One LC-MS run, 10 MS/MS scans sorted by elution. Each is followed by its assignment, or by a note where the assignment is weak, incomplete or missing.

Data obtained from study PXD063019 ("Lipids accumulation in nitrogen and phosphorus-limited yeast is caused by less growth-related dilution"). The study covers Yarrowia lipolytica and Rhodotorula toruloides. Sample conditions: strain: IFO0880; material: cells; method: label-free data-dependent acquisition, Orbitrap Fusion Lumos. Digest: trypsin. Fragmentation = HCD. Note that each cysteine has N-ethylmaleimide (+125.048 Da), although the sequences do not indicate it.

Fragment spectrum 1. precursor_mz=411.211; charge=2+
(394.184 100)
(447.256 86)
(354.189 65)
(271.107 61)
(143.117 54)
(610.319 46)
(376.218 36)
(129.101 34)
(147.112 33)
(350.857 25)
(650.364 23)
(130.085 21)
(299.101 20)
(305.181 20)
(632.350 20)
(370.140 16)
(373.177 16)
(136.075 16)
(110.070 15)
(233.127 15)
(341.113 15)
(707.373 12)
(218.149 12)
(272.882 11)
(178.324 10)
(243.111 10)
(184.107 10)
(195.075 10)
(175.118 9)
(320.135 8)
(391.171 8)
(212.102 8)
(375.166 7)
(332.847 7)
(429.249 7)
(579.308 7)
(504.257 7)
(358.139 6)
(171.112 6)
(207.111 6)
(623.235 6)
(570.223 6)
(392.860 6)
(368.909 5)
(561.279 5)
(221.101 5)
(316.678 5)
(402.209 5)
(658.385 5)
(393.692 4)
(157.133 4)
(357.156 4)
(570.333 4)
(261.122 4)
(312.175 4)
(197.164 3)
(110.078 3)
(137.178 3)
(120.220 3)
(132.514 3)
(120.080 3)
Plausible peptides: {"NPYAASAK": "firm, 99%"}
Intensity explained: 46%; Precursor neutral mass: 820.407 Da
Peak identities: 147.11 (y1+); 218.15 (y2+); 305.18 (y3+); 376.22 (y4+); 447.26 (y5+); 610.32 (y6+); 707.37 (y7+); 354.19 (y7++); 212.10 (b2+); 375.17 (b3+); 129.10 (y1-H2O+); 130.09 (y1-NH3+); 429.25 (y5-H2O+); 195.08 (b2-NH3+); 357.16 (b3-H2O+); 358.14 (b3-NH3+); 184.11 (a2+); 402.21 (prec-H2O++); 233.13 (internal PY-CO); 261.12 (internal PY); 136.08 (Imm-Y)

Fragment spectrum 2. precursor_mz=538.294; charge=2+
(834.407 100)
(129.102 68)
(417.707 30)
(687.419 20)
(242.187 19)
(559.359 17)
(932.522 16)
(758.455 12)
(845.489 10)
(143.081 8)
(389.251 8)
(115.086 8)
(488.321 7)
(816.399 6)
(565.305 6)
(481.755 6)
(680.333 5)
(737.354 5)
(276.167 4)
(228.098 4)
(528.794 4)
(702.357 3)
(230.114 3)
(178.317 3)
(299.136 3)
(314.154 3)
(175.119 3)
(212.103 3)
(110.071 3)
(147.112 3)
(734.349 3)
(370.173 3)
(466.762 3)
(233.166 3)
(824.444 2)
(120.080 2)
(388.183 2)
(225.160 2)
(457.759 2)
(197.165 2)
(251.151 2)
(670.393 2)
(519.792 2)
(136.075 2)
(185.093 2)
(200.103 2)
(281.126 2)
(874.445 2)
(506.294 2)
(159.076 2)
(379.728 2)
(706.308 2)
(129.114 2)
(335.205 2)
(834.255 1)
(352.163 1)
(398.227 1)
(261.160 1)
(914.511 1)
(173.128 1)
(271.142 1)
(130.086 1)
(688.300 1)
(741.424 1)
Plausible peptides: {"AASSAQAVLTR isolated at M+1": "good, 90%"}
Intensity explained: 32%; Precursor neutral mass: 1074.573 Da (M+1 peak)
Peak identities: 175.12 (y1+); 276.17 (y2+); 389.25 (y3+); 488.32 (y4+); 559.36 (y5+); 687.42 (y6+); 758.46 (y7+); 379.73 (y7++); 845.49 (y8+); 932.52 (y9+); 466.76 (y9++); 143.08 (b2+); 230.11 (b3+); 388.18 (b5+); 670.39 (y6-NH3+); 335.21 (y6-H2O++); 741.42 (y7-NH3+); 914.51 (y9-H2O+); 457.76 (y9-H2O++); 212.10 (b3-H2O+); 299.14 (b4-H2O+); 370.17 (b5-H2O+); 115.09 (a2+); 528.79 (prec-H2O++); 271.14 (internal AQA); 129.11 (Imm-R)

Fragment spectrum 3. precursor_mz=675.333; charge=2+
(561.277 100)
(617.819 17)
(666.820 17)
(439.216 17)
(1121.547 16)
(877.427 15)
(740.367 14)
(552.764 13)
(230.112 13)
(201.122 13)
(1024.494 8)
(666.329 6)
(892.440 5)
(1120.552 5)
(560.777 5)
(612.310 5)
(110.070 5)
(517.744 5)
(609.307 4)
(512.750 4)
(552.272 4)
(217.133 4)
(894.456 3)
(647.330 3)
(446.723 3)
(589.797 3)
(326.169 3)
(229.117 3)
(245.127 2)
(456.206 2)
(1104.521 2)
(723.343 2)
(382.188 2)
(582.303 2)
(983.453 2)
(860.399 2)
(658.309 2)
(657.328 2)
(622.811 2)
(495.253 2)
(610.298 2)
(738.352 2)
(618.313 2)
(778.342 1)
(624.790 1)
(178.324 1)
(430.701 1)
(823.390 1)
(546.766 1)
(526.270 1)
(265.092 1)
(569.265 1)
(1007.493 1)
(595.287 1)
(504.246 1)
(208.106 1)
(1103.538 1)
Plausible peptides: {"DLPFHQRPEPN": "firm, 99%"}
Intensity explained: 87%; Precursor neutral mass: 1348.651 Da
Peak identities: 230.11 (y2+); 456.21 (y4+); 612.31 (y5+); 740.37 (y6+); 877.43 (y7+); 439.22 (y7++); 1024.49 (y8+); 512.75 (y8++); 1121.55 (y9+); 561.28 (y9++); 617.82 (y10++); 229.12 (b2+); 326.17 (b3+); 610.30 (b5+); 738.35 (b6+); 894.46 (b7+); 1120.55 (b9+); 560.78 (b9++); 609.31 (b10++); 595.29 (y5-NH3+); 723.34 (y6-NH3+); 860.40 (y7-NH3+); 430.70 (y7-NH3++); 1104.52 (y9-NH3+); 552.76 (y9-NH3++); 552.27 (b9-NH3++); 201.12 (a2+); 582.30 (a5+); 666.33 (prec-H2O++); 666.82 (prec-NH3++); 217.13 (internal PF-CO); 245.13 (internal PF); 382.19 (internal PFH); 110.07 (Imm-H)

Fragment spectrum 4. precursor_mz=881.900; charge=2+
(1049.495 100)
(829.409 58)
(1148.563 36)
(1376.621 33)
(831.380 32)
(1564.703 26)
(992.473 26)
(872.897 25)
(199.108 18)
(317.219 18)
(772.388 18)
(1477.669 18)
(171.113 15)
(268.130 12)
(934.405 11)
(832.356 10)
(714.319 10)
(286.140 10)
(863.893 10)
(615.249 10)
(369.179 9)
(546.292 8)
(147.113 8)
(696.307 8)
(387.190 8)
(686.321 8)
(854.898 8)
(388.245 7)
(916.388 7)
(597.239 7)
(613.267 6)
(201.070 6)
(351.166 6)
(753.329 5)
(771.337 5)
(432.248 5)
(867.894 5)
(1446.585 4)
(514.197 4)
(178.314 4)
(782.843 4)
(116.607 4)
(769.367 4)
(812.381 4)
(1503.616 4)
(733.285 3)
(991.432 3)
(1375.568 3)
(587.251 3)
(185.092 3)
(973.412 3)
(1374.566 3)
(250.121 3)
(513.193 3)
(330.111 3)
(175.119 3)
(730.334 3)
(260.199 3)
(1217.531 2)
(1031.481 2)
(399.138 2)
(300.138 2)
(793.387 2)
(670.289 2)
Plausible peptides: {"TPSTCVGYGPENDGLK": "firm, 99%"}
Intensity explained: 87%; Precursor neutral mass: 1761.785 Da
Peak identities: 147.11 (y1+); 260.20 (y2+); 317.22 (y3+); 432.25 (y4+); 546.29 (y5+); 772.39 (y7+); 829.41 (y8+); 992.47 (y9+); 1049.50 (y10+); 1148.56 (y11+); 1376.62 (y12+); 1477.67 (y13+); 1564.70 (y14+); 831.38 (y15++); 199.11 (b2+); 286.14 (b3+); 387.19 (b4+); 615.25 (b5+); 714.32 (b6+); 771.34 (b7+); 934.41 (b8+); 991.43 (b9+); 1217.53 (b11+); 1446.59 (b13+); 1503.62 (b14+); 812.38 (y8-NH3+); 1031.48 (y10-H2O+); 730.33 (y13-H2O++); 268.13 (b3-H2O+); 369.18 (b4-H2O+); 597.24 (b5-H2O+); 696.31 (b6-H2O+); 753.33 (b7-H2O+); 916.39 (b8-H2O+); 973.41 (b9-H2O+); 171.11 (a2+); 587.25 (a5+); 686.32 (a6+); 872.90 (prec-H2O++); 185.09 (internal PS); 330.11 (internal TC); 513.19 (internal PENDG); 514.20 (internal PSTC); 613.27 (internal PSTCV); 670.29 (internal PSTCVG)

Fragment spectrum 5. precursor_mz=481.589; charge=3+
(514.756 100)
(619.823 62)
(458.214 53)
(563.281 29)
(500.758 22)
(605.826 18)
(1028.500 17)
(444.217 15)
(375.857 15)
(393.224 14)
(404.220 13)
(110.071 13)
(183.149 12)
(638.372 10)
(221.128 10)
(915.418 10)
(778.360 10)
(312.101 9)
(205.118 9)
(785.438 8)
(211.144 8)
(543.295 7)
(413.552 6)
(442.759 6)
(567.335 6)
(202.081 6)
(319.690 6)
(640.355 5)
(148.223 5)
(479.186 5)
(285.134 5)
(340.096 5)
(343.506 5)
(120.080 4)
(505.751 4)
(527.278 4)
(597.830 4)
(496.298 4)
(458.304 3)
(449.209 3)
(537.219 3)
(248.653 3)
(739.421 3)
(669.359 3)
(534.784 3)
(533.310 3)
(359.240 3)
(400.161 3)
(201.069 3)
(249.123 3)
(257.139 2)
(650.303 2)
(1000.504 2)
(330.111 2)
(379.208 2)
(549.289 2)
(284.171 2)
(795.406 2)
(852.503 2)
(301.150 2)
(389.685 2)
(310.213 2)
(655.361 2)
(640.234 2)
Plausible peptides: {"HFDHIQHLPLVS": "firm, 99%"}
Intensity explained: 59%; Precursor neutral mass: 1441.745 Da
Peak identities: 205.12 (y2+); 285.13 (b2+); 400.16 (b3+); 537.22 (b4+); 650.30 (b5+); 778.36 (b6+); 389.69 (b6++); 915.42 (b7+); 458.21 (b7++); 1028.50 (b8+); 514.76 (b8++); 563.28 (b9++); 619.82 (b10++); 669.36 (b11++); 449.21 (b7-H2O++); 505.75 (b8-H2O++); 257.14 (a2+); 1000.50 (a8+); 183.15 (internal LP-CO); 211.14 (internal LP); 310.21 (internal PLV); 379.21 (internal HIQ); 110.07 (Imm-H); 120.08 (Imm-F)

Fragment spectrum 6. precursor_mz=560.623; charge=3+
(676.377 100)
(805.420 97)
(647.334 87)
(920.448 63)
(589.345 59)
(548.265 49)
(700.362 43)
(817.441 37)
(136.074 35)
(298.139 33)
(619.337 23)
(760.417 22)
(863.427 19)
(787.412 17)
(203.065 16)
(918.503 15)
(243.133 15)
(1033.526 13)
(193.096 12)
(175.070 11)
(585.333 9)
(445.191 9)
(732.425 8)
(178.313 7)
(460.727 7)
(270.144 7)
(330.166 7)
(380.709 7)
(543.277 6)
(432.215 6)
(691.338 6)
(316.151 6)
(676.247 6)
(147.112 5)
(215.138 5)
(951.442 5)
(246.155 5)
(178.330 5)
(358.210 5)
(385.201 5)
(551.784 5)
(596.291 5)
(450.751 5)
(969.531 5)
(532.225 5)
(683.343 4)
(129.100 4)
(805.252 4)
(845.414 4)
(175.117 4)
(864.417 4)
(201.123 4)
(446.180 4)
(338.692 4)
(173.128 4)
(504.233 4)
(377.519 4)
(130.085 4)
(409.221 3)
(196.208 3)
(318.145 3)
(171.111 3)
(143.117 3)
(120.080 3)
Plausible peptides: {"RPMYVLGYDGGLQT[Dehydrated]K": "fair, 75%", "RPMYVLGYD[Dehydrated]GGLQTK": "speculative, 10%"}
Positional isomers that this scan does not fully resolve.
Precursor neutral mass: 1678.847 Da
Peak identities for the leading candidate: 147.11 (y1+); 358.21 (y3+); 585.33 (y6+); 700.36 (y7+); 863.43 (y8+); 432.22 (y8++); 920.45 (y9+); 460.73 (y9++); 1033.53 (y10+); 385.20 (b3+); 548.27 (b4+); 647.33 (b5+); 760.42 (b6+); 380.71 (b6++); 817.44 (b7+); 409.22 (b7++); 130.09 (y1-NH3+); 683.34 (y7-NH3+); 845.41 (y8-H2O+); 596.29 (b11-H2O++); 619.34 (a5+); 732.43 (a6+); 143.12 (internal LG-CO); 171.11 (internal LG); 136.07 (Imm-Y)

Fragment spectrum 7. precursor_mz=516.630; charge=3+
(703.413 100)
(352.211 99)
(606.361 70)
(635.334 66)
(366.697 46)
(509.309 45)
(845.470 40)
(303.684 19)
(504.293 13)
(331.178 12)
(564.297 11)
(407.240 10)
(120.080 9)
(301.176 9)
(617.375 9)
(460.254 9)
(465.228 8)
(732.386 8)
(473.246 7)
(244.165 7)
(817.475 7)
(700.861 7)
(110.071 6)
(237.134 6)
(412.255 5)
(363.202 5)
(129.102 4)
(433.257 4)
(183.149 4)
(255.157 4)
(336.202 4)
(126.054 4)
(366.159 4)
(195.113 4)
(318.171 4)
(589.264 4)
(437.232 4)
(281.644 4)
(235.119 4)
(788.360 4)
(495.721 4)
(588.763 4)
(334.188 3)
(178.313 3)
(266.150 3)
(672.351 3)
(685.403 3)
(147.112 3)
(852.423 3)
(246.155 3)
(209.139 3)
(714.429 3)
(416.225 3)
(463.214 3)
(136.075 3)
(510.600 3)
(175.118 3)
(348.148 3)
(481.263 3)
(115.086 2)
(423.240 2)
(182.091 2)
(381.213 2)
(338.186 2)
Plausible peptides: {"MPHVVAPLPPPPAPK": "firm, 99%"}
Intensity explained: 84%; Precursor neutral mass: 1546.868 Da
Peak identities: 147.11 (y1+); 244.17 (y2+); 412.26 (y4+); 509.31 (y5+); 255.16 (y5++); 606.36 (y6+); 303.68 (y6++); 703.41 (y7+); 352.21 (y7++); 366.16 (b3+); 465.23 (b4+); 564.30 (b5+); 635.33 (b6+); 318.17 (b6++); 732.39 (b7+); 366.70 (b7++); 845.47 (b8+); 423.24 (b8++); 129.10 (y1-H2O+); 348.15 (b3-H2O+); 437.23 (a4+); 817.48 (a8+); 195.11 (internal PP); 209.14 (internal HV-CO); 235.12 (internal PH); 237.13 (internal HV); 266.15 (internal PPA); 334.19 (internal PHV); 336.20 (internal HVV); 363.20 (internal PPPA); 407.24 (internal HVVA); 433.26 (internal PHVV); 460.25 (internal PPPPA); 504.29 (internal PHVVA); 110.07 (Imm-H)

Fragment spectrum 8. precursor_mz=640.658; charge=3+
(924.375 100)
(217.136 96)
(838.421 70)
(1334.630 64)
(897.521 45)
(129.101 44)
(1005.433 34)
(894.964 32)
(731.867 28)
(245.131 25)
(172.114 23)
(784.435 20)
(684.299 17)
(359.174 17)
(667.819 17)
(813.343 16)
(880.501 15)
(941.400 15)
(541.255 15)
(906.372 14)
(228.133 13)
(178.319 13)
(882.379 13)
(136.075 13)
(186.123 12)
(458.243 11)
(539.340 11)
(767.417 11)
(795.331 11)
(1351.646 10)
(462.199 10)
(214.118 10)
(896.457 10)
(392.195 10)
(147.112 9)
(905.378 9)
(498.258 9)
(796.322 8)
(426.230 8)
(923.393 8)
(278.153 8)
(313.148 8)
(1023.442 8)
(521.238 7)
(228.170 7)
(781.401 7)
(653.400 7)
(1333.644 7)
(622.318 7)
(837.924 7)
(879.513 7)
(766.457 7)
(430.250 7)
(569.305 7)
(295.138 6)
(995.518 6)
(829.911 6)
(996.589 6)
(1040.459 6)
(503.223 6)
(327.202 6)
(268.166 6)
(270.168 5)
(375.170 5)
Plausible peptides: {"MLNVKPTIVQ[Ammonia-loss]EYENMK": "fair, 70%"}
Precursor neutral mass: 1918.952 Da
Peak identities: 147.11 (y1+); 278.15 (y2+); 392.20 (y3+); 521.24 (y4+); 684.30 (y5+); 813.34 (y6+); 924.38 (y7+); 1023.44 (y8+); 1334.63 (y11+); 667.82 (y11++); 731.87 (y12++); 781.40 (y13++); 838.42 (y14++); 894.96 (y15++); 245.13 (b2+); 359.17 (b3+); 458.24 (b4+); 784.44 (b7+); 897.52 (b8+); 996.59 (b9+); 129.10 (y1-H2O+); 375.17 (y3-NH3+); 503.22 (y4-H2O+); 795.33 (y6-H2O+); 796.32 (y6-NH3+); 906.37 (y7-H2O+); 1005.43 (y8-H2O+); 829.91 (y14-NH3++); 569.31 (b5-NH3+); 767.42 (b7-NH3+); 879.51 (b8-H2O+); 880.50 (b8-NH3+); 217.14 (a2+); 430.25 (a4+); 186.12 (internal NV-CO); 214.12 (internal NV); 228.13 (internal LN); 228.17 (internal VK); 327.20 (internal LNV); 136.08 (Imm-Y)

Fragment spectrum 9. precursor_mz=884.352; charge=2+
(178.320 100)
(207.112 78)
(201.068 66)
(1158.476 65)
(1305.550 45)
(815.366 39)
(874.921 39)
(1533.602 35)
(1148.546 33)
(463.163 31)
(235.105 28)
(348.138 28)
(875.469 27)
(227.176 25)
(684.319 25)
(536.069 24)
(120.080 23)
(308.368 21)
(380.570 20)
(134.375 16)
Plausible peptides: {"SFCFNNDMSSFSEK": "good, 90%"}
Intensity explained: 48%; Precursor neutral mass: 1766.689 Da
Peak identities: 684.32 (y6+); 815.37 (y7+); 1158.48 (y10+); 1305.55 (y11+); 1533.60 (y12+); 235.11 (b2+); 463.16 (b3+); 207.11 (a2+); 120.08 (Imm-F)

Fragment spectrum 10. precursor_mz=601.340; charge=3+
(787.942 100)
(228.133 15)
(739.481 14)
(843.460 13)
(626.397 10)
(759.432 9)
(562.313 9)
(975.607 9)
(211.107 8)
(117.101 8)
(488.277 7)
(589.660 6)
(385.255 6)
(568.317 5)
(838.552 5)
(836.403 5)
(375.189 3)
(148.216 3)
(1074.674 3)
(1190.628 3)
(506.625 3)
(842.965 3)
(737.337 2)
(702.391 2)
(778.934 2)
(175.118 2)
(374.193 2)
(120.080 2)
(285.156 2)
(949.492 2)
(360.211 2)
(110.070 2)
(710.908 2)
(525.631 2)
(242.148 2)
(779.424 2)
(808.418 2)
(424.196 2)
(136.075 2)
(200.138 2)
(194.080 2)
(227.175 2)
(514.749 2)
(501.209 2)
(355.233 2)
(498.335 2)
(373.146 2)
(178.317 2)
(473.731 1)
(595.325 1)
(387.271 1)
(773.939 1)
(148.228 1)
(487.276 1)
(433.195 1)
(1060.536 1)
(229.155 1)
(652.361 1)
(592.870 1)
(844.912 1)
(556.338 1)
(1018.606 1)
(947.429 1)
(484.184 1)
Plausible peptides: {"VQGPW[Dioxidation]QVHVIGALPLR": "good, 85%"}
Intensity explained: 71%; Precursor neutral mass: 1800.998 Da
Peak identities: 175.12 (y1+); 385.26 (y3+); 498.34 (y4+); 626.40 (y6+); 739.48 (y7+); 838.55 (y8+); 975.61 (y9+); 1074.67 (y10+); 710.91 (y12++); 759.43 (y13++); 506.63 (y13+++); 787.94 (y14++); 525.63 (y14+++); 568.32 (y15+++); 228.13 (b2+); 285.16 (b3+); 702.39 (y12-NH3++); 779.42 (y14-NH3++); 843.46 (y15-NH3++); 211.11 (b2-NH3+); 947.43 (b8-NH3+); 473.73 (b8-H2O++); 200.14 (a2+); 242.15 (internal IGA); 355.23 (internal IGAL); 501.21 (internal QGPW[Dioxidation]); 110.07 (Imm-H)